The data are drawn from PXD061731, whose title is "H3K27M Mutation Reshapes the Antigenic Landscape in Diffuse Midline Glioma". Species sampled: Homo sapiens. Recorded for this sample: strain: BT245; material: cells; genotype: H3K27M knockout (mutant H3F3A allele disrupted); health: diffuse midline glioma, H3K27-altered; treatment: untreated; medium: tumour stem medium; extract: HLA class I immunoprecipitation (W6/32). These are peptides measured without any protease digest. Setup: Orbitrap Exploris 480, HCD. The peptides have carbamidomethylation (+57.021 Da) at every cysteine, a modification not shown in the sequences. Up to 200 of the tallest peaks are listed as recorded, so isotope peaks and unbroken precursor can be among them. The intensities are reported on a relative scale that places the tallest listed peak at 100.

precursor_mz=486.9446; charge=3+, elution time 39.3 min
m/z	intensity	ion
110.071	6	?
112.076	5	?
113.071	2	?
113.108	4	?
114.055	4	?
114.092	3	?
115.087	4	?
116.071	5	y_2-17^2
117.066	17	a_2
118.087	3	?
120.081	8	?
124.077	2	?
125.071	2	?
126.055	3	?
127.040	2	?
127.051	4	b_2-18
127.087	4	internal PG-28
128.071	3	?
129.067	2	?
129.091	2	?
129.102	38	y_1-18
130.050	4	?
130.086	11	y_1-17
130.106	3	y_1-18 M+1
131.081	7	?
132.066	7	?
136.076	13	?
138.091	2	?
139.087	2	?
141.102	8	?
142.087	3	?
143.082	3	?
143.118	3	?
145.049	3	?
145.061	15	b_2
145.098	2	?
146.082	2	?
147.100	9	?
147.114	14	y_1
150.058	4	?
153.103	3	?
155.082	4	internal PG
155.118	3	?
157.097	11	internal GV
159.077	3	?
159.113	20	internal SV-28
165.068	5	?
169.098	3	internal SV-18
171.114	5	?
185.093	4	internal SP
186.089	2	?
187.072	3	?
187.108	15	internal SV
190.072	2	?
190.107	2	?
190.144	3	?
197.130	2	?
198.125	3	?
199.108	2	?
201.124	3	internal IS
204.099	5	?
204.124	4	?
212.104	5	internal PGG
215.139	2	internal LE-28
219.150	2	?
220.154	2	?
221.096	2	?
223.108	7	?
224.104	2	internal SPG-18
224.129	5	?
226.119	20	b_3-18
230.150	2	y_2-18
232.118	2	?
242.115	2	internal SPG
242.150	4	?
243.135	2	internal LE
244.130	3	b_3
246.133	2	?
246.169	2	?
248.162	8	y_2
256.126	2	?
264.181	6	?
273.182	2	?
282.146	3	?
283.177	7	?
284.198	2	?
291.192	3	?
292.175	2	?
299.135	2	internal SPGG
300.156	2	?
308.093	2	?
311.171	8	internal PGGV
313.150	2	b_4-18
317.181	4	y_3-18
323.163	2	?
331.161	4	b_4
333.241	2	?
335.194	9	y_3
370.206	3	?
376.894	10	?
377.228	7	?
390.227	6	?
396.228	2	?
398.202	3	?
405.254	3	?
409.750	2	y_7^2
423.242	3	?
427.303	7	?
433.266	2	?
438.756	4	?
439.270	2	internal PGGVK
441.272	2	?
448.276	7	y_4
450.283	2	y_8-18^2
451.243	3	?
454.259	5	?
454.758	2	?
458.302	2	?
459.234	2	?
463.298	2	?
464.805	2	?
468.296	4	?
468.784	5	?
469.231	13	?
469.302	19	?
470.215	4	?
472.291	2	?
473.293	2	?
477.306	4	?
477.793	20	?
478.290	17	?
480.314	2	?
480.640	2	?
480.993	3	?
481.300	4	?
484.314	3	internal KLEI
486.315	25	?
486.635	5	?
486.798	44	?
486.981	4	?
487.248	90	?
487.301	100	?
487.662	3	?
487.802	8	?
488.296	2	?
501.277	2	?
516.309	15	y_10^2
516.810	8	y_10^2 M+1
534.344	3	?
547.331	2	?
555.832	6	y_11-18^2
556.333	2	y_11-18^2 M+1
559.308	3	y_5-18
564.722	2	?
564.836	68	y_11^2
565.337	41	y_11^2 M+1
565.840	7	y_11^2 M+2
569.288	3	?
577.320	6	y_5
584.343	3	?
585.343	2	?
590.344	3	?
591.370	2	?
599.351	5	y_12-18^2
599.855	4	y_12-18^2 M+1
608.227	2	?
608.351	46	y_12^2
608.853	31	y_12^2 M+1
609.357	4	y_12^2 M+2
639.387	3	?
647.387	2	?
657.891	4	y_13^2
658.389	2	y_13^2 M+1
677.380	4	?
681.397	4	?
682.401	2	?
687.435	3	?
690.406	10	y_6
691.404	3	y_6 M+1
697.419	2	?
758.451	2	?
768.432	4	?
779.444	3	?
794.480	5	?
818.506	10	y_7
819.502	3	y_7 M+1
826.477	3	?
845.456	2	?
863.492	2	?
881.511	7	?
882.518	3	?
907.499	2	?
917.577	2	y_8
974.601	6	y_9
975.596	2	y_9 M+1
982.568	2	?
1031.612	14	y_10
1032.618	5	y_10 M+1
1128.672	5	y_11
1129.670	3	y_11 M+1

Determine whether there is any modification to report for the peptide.
No.

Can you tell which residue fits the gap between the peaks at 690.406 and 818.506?
The gap is 128.100, which matches lysine (K), residue mass 128.095.

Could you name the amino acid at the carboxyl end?
K, that is, lysine.

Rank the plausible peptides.
#1 GSVSPGGVKLEISTK (confident, 99%)

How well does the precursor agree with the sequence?
Since the calculated m/z is 486.9436, the error works out to +2.1 ppm.

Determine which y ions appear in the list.
y1, y2, y3, y4, y5, y6, y7, y8, y9, y10, y11, y12 and y13.

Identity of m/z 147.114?
The peak at m/z 147.114 is assigned to y_1, which represents the last residue (K), charge 1+.